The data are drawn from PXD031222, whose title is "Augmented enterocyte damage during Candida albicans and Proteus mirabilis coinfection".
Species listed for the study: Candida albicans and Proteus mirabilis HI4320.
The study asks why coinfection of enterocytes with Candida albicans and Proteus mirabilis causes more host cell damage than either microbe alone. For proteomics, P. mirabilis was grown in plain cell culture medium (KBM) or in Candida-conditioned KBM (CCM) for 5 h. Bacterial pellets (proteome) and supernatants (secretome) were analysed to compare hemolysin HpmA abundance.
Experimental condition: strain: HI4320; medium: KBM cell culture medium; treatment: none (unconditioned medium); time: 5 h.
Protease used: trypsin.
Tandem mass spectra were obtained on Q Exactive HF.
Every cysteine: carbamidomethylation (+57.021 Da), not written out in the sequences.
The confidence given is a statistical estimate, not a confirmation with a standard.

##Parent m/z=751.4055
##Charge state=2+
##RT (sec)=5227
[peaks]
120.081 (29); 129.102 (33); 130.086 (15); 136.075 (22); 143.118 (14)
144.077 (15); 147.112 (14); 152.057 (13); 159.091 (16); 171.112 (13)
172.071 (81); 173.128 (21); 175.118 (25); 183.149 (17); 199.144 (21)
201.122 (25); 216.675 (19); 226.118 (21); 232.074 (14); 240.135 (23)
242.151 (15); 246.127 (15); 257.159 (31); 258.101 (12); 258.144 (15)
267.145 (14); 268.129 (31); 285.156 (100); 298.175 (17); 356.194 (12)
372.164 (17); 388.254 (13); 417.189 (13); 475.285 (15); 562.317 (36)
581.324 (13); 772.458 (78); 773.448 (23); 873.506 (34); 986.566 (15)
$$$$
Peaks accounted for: y1-H2O at 129.102, y1-NH3 at 130.086, int(GL-CO) at 143.118, a2 at 144.077, y1 at 147.112, int(GL) at 171.112, b2 at 172.071, int(IS-CO) at 173.128, int(IS) at 201.122, int(AC) at 232.074, int(LQ) at 242.151, a3 at 257.159, y2-NH3 at 258.144, b3-H2O at 267.145, b3-NH3 at 268.129, b3 at 285.156, int(PIS) at 298.175, b4 at 356.194, y3 at 388.254, y4 at 475.285, y5 at 562.317, y7 at 772.458, y8 at 873.506
Plausible peptides:
#1 NGLACITPISSLQK [secure, 99%]
Monoisotopic mass: 1500.7970 Da
Mass error: -0.4 ppm
Share of listed intensity explained: 68%
From protein: Succinate dehydrogenase iron-sulfur subunit (sdhB, B4ESQ8)
Position in protein: 71-84
Species: Proteus mirabilis